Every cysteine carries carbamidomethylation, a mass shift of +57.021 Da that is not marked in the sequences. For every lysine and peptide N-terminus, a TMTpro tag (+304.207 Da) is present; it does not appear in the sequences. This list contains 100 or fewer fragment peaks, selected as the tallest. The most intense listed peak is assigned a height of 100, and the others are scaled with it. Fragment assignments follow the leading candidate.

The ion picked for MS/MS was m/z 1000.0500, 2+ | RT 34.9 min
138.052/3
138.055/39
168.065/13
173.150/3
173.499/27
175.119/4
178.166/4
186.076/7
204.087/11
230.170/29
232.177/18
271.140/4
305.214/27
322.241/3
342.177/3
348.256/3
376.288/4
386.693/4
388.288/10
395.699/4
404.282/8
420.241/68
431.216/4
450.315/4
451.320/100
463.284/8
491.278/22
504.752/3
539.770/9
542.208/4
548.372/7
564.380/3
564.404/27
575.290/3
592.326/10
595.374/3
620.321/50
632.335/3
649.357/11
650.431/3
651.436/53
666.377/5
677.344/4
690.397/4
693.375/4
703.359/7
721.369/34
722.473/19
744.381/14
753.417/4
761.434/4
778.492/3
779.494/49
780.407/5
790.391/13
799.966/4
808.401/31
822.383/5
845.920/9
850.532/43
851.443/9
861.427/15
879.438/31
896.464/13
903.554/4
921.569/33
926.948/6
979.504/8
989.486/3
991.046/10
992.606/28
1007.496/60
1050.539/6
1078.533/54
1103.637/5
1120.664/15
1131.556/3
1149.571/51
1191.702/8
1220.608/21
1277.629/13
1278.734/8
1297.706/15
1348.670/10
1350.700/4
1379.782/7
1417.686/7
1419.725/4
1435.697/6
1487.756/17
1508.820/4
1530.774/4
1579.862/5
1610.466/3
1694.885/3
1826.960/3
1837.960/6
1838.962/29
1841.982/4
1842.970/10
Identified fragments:
- 271.140: internal AQA
- 305.214: cleaved tag
- 342.177: internal AQAA
- 420.241: b1
- 451.320: y1
- 463.284: a2
- 491.278: b2
- 564.404: y2
- 592.326: a3
- 620.321: b3
- 651.436: y3
- 690.397: y12(2+)
- 693.375: a4
- 703.359: b4-H2O
- 721.369: b4
- 722.473: y4
- 779.494: y5
- 780.407: a5
- 790.391: b5-H2O
- 808.401: b5
- 850.532: y6
- 851.443: a6
- 861.427: b6-H2O
- 879.438: b6
- 903.554: y7-H2O
- 921.569: y7
- 979.504: a7
- 989.486: b7-H2O
- 991.046: parent-H2O(2+)
- 992.606: y8
- 1007.496: b7
- 1050.539: a8
- 1078.533: b8
- 1103.637: y9-NH3
- 1120.664: y9
- 1131.556: b9-H2O
- 1149.571: b9
- 1191.702: y10
- 1220.608: b10
- 1277.629: b11
- 1278.734: y11
- 1348.670: b12
- 1379.782: y12
- 1417.686: b13-H2O
- 1435.697: b13
- 1508.820: y13
- 1530.774: b14-H2O
- 1579.862: y14
First choice: DAETSAQAAAGASLK
Confidence: 0.99
Also possible: none
Chemical formula: C72[13C]14H145N19[15N]4O30 | Monoisotopic mass: 1998.0879 Da | Intensity explained: 71% | Bond coverage: 14 of 14 | Neutral mass: 1998.085 Da

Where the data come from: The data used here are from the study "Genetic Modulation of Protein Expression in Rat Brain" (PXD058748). The sample was taken from Rattus norvegicus. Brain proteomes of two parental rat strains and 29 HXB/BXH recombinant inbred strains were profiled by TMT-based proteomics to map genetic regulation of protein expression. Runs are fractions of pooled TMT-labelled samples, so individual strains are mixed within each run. Recorded for this sample: material: whole brain. Proteolysis was carried out with trypsin. Spectra from Orbitrap Fusion, fragmentation method HCD.